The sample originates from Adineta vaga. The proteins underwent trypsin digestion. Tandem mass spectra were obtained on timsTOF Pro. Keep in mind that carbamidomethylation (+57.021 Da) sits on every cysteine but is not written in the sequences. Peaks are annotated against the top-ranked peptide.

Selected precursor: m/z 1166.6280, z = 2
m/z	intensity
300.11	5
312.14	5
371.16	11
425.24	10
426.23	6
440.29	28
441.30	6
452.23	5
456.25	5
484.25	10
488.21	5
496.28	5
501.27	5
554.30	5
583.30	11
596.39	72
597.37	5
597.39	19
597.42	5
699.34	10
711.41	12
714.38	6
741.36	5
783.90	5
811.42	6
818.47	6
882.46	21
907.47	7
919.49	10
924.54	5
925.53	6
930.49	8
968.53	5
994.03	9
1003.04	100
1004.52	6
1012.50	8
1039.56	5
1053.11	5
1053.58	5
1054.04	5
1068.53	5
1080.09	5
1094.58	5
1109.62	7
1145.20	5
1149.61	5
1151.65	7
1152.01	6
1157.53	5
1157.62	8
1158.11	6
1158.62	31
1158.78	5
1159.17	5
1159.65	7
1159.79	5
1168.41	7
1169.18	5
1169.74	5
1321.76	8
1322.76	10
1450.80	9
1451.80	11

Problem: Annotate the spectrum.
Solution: y4 = 440.29 | y5 = 596.39 | y6 = 711.41 | y8 = 924.54 | y10 = 1151.65 | y12 = 1321.76 | y13 = 1450.80 | y19 2+ = 1003.04 | b4 = 425.24 | b5 = 496.28 | b6 = 583.30 | b8 = 811.42 | b9 = 882.46 | b11 = 1068.53 | y19-H2O 2+ = 994.03 | prec-H2O 2+ = 1157.62 | prec-NH3 2+ = 1158.11 | y12 13C = 1322.76 | y13 13C = 1451.80

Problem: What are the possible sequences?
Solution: DLVPASDLAEGLLNNVDRPPVK
Match confidence: 99%
Other candidates: nothing close

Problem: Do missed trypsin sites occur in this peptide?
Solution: None.